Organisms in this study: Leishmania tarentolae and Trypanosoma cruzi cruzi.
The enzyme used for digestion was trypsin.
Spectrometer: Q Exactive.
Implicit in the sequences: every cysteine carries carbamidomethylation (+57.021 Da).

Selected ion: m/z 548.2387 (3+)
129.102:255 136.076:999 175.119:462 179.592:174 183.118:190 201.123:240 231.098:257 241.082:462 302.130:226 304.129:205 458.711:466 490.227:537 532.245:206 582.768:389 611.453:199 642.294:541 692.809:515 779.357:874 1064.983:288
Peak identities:
y1 +R	175.119
y5	642.294
y6 +H	779.357
y7++ +H	458.711
y8++ +F	532.245
y9++ +T	582.768
y11++ +GY	692.809
b2-H2O	241.082
a2	231.098
imm Y	136.076
Likeliest peptide: EEGYTFHHNEHSR [99%]
Chemical formula: C70H95N23O24
Calculated monoisotopic mass: 1641.6920 Da
Matched intensity: 69%
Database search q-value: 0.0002
Stretches of unproven order: G3-Y4, N9-S12